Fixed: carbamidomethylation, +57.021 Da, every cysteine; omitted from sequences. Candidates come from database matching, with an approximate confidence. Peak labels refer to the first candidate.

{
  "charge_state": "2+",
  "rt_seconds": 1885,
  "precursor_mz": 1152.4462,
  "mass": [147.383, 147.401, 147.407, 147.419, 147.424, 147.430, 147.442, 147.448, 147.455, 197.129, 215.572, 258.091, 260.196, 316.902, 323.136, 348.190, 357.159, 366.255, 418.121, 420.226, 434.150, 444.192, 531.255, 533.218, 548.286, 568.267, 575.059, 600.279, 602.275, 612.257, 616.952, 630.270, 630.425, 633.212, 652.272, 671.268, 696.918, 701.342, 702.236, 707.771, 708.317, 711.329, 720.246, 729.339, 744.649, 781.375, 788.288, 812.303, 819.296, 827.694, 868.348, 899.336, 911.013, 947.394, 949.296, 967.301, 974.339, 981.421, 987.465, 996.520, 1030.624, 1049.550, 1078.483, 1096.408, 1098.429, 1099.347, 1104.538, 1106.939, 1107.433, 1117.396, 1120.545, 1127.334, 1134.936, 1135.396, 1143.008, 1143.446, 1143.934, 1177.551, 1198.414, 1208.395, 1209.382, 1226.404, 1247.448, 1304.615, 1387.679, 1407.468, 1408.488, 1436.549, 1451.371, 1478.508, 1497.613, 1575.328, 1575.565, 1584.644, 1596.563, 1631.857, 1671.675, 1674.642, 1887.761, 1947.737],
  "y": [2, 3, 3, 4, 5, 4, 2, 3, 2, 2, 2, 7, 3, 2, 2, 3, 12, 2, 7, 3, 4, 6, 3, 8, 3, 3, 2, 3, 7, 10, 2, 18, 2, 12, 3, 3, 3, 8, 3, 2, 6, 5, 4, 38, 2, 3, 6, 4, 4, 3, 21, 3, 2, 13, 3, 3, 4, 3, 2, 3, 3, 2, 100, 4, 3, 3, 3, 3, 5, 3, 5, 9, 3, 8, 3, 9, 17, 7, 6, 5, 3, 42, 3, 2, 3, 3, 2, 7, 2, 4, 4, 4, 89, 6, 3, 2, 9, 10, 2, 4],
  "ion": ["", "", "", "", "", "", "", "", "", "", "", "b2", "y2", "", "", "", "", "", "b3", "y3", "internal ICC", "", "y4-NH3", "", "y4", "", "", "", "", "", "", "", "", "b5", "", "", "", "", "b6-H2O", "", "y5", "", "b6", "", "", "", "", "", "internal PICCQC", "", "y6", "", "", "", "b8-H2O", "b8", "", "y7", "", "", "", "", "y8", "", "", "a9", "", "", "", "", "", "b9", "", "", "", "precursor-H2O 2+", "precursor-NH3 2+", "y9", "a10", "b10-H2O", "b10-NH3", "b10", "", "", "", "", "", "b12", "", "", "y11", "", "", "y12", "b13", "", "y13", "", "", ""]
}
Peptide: PCCSQSSCCVPICCQCKI (99%)
Modifications: only the fixed ones
Formula: C87H146N28O31S7
Error: +1.1 ppm
Intensity explained: 45%
Cleavages seen: 14 of 17
Observed mass: 2302.878 Da
Probable second peptide in the scan: PVCSWVPACSCTSCGSCGGSK (2+, m/z 1152.45): b2 197.129, y4 348.190, b3 357.159, b4 444.192, b5 630.270, y7 652.272, b6 729.339, y8 812.303, y9 899.336, y12 1247.448, y13 1407.468, y14 1478.508, y15 1575.565, y18 1947.737

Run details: Sample conditions: run type: standard. Fragmentation technique: HCD. Material: synthetic peptides.